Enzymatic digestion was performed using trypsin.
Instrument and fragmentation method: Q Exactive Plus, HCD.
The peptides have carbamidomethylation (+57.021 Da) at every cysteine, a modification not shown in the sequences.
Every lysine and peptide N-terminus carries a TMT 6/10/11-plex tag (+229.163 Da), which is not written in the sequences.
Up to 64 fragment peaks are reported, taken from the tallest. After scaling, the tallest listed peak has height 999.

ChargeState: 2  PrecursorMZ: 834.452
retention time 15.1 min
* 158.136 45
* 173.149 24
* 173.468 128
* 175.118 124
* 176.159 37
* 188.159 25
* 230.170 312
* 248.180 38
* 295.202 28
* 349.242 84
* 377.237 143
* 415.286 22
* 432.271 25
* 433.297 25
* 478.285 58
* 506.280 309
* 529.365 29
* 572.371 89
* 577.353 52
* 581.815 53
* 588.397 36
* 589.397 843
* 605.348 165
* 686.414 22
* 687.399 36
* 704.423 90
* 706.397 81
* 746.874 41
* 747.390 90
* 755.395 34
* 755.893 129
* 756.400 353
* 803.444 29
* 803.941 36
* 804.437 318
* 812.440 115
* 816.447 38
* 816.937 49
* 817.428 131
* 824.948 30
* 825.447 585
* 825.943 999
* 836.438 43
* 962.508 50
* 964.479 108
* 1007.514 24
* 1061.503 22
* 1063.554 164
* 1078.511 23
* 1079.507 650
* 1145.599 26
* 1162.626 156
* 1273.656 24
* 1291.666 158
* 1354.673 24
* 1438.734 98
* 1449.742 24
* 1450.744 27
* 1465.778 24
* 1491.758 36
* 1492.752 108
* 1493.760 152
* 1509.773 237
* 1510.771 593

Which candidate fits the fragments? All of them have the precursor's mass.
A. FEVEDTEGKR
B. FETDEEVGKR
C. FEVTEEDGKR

Answer C: FEVTEEDGKR. Matching b and y ions: 12 for A, 10 for B and 15 for C.

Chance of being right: 99%
Peaks accounted for: 825.943 prec-NH3^2, 589.397 y3, 1079.507 b7, 825.447 prec-H2O^2, 230.170 intact tag, 506.280 b2, 605.348 b3, 1063.554 y7, 1291.666 y9, 1162.626 y8, 377.237 b1, 817.428 b5-H2O, 175.118 y1, 964.479 b6, 747.390 b9^2, 704.423 y4, 572.371 y3-NH3, 349.242 a1, 706.397 b4, 478.285 a2, 581.815 y8^2, 577.353 a3, 962.508 y6, 687.399 y4-NH3, 1145.599 y8-NH3, 1273.656 y9-H2O, 415.286 int GK, 686.414 y4-H2O, 1061.503 b7-H2O